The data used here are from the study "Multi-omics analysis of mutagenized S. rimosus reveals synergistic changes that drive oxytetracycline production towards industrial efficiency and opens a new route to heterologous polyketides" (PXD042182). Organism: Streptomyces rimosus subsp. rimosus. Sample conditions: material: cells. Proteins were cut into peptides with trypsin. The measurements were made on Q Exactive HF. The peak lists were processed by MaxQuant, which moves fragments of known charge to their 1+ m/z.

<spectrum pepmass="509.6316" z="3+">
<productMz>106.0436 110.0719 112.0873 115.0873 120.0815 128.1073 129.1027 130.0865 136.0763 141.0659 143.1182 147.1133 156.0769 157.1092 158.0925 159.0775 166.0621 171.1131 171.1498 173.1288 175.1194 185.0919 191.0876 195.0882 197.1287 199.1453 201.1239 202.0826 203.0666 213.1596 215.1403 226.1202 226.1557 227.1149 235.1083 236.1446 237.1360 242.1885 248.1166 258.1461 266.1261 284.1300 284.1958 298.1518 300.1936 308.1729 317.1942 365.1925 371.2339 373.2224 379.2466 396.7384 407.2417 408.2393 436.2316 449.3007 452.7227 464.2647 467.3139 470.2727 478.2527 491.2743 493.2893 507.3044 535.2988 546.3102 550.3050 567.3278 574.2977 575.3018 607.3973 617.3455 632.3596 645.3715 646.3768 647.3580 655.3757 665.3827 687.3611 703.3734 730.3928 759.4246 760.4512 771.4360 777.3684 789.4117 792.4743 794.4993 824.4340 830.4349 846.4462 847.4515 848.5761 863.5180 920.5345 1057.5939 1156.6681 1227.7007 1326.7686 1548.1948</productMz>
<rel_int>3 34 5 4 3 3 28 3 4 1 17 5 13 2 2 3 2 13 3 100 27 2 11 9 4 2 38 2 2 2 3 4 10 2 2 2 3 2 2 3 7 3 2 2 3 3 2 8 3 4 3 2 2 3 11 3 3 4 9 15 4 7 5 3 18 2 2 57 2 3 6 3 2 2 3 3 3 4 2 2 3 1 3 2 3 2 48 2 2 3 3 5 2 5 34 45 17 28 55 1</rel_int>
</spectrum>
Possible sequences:
#1 TVVAVHGAPKPPPTR [near certain, 99%]
Modifications: none
Molecular formula: C69H115N21O18
Monoisotopic mass: 1525.8729 Da
Precursor error: +0.0 ppm
Matched intensity: 70%
Cleavages seen: 11 of 14
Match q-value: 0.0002
Protein match: 6-phosphogluconolactonase (pgl2, A0ABY3Z8P6)
Organism: Streptomyces rimosus
Measured neutral mass: 1525.873 Da
Order taken from the database: T1-V2, P9-K10, P13-T14
Annotated peaks:
| m/z | ion |
|---|---|
| 173.1288 | a2 |
| 567.3278 | y5 |
| 1326.7686 | y13 |
| 792.4743 | y7 |
| 1057.5939 | y10 |
| 201.1239 | b2 |
| 110.0719 | imm H |
| 920.5345 | y9 |
| 1227.7007 | y12 |
| 175.1194 | y1 |
| 143.1182 | int(VA-CO) |
| 1156.6681 | y11 |
| 470.2727 | y4 |
| 171.1131 | int(VA) |
| 226.1557 | int(PK) |
| 195.0882 | int(HG) |
| 365.1925 | int(AVHG) |
| 266.1261 | int(HGA) |
| 863.5180 | y8 |
| 112.0873 | imm R-NH3 |
| 373.2224 | y3 |
| 226.1202 | int(GAP) |
| 237.1360 | int(VH) |
| 655.3757 | y13-NH3 2+ |
| 171.1498 | int(VV-CO) |
| 300.1936 | b3 |
| 308.1729 | int(AVH) |
| 371.2339 | b4 |
| 158.0925 | y1-NH3 |
| 407.2417 | int(VAVH) |
| 199.1453 | int(VV) |
| 157.1092 | y1-H2O |
| 396.7384 | y7 2+ |
| 550.3050 | y5-NH3 |